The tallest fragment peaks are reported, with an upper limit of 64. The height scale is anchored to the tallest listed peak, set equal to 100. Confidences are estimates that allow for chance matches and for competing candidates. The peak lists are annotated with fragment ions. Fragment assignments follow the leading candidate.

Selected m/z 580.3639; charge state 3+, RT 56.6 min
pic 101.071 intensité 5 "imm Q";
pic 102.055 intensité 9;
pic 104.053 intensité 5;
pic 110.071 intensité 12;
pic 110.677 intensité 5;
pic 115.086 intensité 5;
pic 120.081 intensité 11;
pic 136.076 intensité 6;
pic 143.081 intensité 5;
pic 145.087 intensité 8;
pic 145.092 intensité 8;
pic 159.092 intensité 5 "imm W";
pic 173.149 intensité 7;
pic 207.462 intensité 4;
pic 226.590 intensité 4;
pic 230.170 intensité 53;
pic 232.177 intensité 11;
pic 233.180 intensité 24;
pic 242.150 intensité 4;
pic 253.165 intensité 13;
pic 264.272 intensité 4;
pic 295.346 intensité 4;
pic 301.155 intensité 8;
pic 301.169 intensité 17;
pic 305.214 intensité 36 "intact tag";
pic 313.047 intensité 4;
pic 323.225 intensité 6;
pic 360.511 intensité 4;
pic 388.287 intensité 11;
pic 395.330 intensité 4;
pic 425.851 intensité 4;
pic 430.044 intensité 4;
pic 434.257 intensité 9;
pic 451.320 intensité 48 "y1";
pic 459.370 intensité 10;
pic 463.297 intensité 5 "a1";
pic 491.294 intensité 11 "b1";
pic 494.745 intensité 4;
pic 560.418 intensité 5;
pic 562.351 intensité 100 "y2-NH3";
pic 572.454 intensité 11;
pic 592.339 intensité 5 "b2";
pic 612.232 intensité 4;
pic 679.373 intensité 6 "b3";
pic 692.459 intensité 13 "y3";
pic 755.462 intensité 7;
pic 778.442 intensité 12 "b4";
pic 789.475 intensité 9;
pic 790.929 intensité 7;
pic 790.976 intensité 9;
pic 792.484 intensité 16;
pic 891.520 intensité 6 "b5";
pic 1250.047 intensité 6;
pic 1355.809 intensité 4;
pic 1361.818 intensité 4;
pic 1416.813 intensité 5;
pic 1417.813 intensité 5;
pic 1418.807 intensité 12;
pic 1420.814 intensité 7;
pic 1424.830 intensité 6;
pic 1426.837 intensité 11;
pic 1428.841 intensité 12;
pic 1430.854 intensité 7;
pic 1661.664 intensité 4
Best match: [TMTpro]-WTSVIRLQK[TMTpro]
Certainty: confident
Alternative assignments: none
Modified residues: a TMTpro tag on the N-terminus and a TMTpro tag on K9
Elemental formula: C68[13C]14H137N17[15N]4O19
Calculated monoisotopic mass: 1738.0751 Da
Matched intensity: 36%
Species: Homo sapiens
Order not shown by the fragments: L7-Q8

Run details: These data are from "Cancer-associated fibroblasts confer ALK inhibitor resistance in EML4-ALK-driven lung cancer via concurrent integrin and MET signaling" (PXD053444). The sample is from Homo sapiens. Sample details: run type: fraction series; extract: whole proteome (no phospho-enrichment); tmt channels: vehicle (DMSO) or ALK inhibitor (AL1), monoculture or coculture with fibroblasts, 4 replicates each; fraction: 11. The enzyme used for digestion was trypsin. The peptide ions were fragmented by HCD; the mass spectrometer was Q Exactive.